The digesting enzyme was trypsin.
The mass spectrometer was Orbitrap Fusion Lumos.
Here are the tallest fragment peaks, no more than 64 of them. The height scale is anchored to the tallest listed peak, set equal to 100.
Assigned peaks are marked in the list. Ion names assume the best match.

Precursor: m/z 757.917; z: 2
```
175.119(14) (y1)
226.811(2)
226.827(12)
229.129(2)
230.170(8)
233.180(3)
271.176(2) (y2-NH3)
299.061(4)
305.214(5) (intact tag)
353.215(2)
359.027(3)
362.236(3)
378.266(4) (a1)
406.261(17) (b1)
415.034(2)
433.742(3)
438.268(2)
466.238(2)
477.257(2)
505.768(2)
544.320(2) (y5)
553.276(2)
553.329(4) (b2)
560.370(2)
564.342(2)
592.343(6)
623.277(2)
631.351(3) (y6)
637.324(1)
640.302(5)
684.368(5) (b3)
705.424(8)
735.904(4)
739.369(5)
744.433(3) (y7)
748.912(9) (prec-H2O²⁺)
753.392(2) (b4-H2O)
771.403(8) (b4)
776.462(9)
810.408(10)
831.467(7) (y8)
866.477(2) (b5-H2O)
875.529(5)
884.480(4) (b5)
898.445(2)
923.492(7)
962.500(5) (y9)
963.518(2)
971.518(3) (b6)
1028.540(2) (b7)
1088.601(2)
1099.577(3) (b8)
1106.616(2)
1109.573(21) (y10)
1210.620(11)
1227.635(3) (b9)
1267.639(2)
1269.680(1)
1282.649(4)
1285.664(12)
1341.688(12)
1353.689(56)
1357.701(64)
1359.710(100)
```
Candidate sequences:
1) (+304.21)-TFMSISGAQIR (0.99)
Chemical formula: C60[13C]7H112N16[15N]2O19S; Theoretical neutral mass: 1513.8247 Da; Matched intensity: 25%; Backbone bonds with an ion: 10 of 10; Order not shown by the fragments: none
Apparently also in the isolation window: (+304.21)-TWLAVSSGYAR (2+, m/z 757.92): y4 466.238, b2 592.343, y6 640.302, b3 705.424, y7 739.369, b4 776.462, y8 810.408, b5 875.529, y9 923.492, b8 1106.616, b9 1269.680